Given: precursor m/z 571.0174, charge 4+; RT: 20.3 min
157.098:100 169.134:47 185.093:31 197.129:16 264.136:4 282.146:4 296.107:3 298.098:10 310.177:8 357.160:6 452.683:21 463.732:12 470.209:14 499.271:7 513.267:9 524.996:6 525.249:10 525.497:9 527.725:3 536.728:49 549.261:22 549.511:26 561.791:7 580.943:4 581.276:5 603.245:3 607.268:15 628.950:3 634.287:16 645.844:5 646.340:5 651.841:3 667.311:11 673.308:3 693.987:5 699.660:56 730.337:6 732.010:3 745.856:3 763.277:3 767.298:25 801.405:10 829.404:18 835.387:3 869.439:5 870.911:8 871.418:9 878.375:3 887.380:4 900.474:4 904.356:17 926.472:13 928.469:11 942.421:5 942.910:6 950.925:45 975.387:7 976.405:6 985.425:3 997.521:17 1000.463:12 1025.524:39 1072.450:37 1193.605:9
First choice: SPPVC[Carbamidomethyl]AGRVEGVPAHC[Carbamidomethyl]HC[Carbamidomethyl]YK
Est. probability: 0.99
Molecular formula: C96H149N31O28S3
Monoisotopic mass: 2280.0350 Da
Backbone bonds with an ion: 13 of 19
Measured neutral mass: 2280.040 Da
Order taken from the database: G7-V12, Y19-K20
What each peak is:
y2	310.177
y3	470.209
y4	607.268
y5	767.298
y6	904.356
y6^2+	452.683
y7	975.387
y8	1072.450
y8^2+	536.728
y14^2+	835.387
y15^2+	870.911
y15^3+	580.943
y16^2+	950.925
y16^3+	634.287
y17^2+	1000.463
y17^3+	667.311
y18^3+	699.660
y18^4+	524.996
y19^3+	732.010
y19^4+	549.261
b2	185.093
b3	282.146
b3-18	264.136
a2	157.098
internal-PV-28	169.134
internal-PV	197.129
internal-HC[Carbamidomethyl]	298.098
internal-PVC[Carbamidomethyl]	357.160
internal-PPVC[Carbamidomethyl]A	525.249
internal-PAHC[Carbamidomethyl]H	603.245
internal-PAHC[Carbamidomethyl]HC[Carbamidomethyl]	763.277
y19^4+ isotope	549.511
y15^3+ isotope	581.276
y15^2+ isotope	871.418

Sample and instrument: Sample conditions: organism: Arabidopsis thaliana; strain: Columbia; material: submerged culture medium; genotype: wild type; medium: B5 liquid medium with 1% sucrose; extract: Lys-C/trypsin digest. Proteins were digested with trypsin. Instrument used: Q Exactive. Fragmentation used: HCD.